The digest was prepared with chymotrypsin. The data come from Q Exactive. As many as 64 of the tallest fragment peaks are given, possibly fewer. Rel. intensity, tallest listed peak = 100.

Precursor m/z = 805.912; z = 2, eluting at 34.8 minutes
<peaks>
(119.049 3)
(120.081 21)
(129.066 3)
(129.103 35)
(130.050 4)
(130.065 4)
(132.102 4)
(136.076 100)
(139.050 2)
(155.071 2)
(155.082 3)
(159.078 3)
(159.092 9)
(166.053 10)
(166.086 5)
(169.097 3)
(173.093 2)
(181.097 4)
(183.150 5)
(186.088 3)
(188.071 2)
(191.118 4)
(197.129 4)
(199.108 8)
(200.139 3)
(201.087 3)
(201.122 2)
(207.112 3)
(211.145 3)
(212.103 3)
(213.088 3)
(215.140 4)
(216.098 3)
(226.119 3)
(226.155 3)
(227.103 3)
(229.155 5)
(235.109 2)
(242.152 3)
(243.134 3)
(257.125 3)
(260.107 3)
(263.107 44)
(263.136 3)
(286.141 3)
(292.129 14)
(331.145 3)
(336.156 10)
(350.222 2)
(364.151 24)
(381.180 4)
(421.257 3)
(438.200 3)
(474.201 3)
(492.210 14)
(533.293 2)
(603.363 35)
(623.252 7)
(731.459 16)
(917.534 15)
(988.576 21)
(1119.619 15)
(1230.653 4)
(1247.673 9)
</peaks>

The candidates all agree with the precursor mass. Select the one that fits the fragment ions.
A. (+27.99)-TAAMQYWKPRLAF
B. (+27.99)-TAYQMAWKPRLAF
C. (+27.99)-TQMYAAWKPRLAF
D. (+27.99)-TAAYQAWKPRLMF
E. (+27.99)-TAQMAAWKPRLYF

Best fit: B

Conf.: 0.90
Ions assigned:
120.081	immonium F
130.050	b1
136.076	immonium Y
159.092	immonium W
166.086	y1
173.093	a2
201.087	b2
207.112	int. AY-28
226.155	int. KP
235.109	int. AY
260.107	int. QM
292.129	int. YQ
331.145	int. QMA
336.156	a3
364.151	b3
474.201	b4-18
492.210	b4
603.363	y5
623.252	b5
731.459	y6
917.534	y7
988.576	y8
1119.619	y9
1230.653	y10-17
1247.673	y10